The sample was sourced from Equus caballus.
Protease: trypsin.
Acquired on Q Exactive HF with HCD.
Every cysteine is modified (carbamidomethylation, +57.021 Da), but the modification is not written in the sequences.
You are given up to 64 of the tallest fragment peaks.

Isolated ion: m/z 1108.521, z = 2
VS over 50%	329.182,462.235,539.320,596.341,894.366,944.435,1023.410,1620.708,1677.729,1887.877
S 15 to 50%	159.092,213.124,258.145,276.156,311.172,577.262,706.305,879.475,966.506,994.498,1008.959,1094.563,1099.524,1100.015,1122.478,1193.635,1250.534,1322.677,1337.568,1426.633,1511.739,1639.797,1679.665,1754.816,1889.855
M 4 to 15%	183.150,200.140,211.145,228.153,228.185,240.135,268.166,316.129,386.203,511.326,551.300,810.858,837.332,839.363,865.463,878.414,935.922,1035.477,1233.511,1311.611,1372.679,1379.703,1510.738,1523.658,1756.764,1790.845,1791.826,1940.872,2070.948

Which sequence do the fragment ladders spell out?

The precursor m/z of 1108.521 at charge 2+ translates to a neutral mass of 2215.027 Da.

Start at 19.018 (water plus a proton) and follow the y series from the C-terminus:
y2 276.156: +257.138 = a gap that fits E + K, or R + T (order open)
y3 462.235: +186.079 = W
y4 577.262: +115.027 = D
y5 706.305: +129.043 = E
y7 894.366: +188.061 = a gap that fits G + M, or S + T (order open)
y8 1023.410: +129.044 = E
y9 1122.478: +99.068 = V
y10 1250.534: +128.056 = Q
y11 1337.568: +87.034 = S
y12 1523.658: +186.090 = W
y13 1620.708: +97.050 = P
y14 1677.729: +57.021 = G
y16 1887.877: +210.148 = a gap that fits L/I + P (order open)
What remains between the final y ion and the whole peptide (MH+)? 328.16 = residues not identified by this step

The b series goes from the N-terminus, and its starting value is a proton (1.007):
b2 200.140: +199.133 = a gap that fits A + K (order open)
b3 329.182: +129.042 = E
b5 539.320: +210.138 = a gap that fits L/I + P (order open)
b6 596.341: +57.021 = G
b8 879.475: +283.134 = a gap that fits P + W (order open)
b9 966.506: +87.031 = S
b10 1094.563: +128.057 = Q
b11 1193.635: +99.072 = V
b12 1322.677: +129.042 = E
b13 1379.703: +57.026 = G
b14 1510.738: +131.035 = M
b15 1639.797: +129.059 = E
b16 1754.816: +115.019 = D
From the last b ion to the whole peptide (MH+, less water): 443.21 = residues not identified by this step

These singly charged ions give only part of the sequence: [199.133 Da]E[210.138 Da]GPWSQVEGMEDW[257.138 Da].

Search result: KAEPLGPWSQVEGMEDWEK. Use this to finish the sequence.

Gap 199.133 -> KA (199.132)
Gap 210.138 -> PL (210.137)
Gap 257.138 -> EK (257.138)
Its calculated mass is 2215.026 Da, and the precursor gives 2215.027.

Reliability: high
Fragment assignments: Imm-W at 159.09 | internal PL-CO at 183.15 | b2 at 200.14 | internal PL at 211.15 | y2-H2O at 258.15 | internal PLG at 268.17 | y2 at 276.16 | b3-H2O at 311.17 | internal WE at 316.13 | b3 at 329.18 | y3 at 462.24 | a5 at 511.33 | b5 at 539.32 | internal PLGPW at 551.30 | y4 at 577.26 | b6 at 596.34 | y5 at 706.31 | y13²⁺ at 810.86 | y14²⁺ at 839.36 | b8 at 879.48 | y7 at 894.37 | y16-NH3²⁺ at 935.92 | y16²⁺ at 944.44 | b9 at 966.51 | y17²⁺ at 1008.96 | y8 at 1023.41 | b18²⁺ at 1035.48 | b10 at 1094.56 | precursor-H2O²⁺ at 1099.52 | precursor-NH3²⁺ at 1100.02 | y9 at 1122.48 | b11 at 1193.64 | y10-NH3 at 1233.51 | y10 at 1250.53 | b12 at 1322.68 | y11 at 1337.57 | b13 at 1379.70 | b14 at 1510.74 | b14 iso1 at 1511.74 | y12 at 1523.66 | y13 at 1620.71 | b15 at 1639.80 | y14 at 1677.73 | b16 at 1754.82 | y16 at 1887.88 | b17 at 1940.87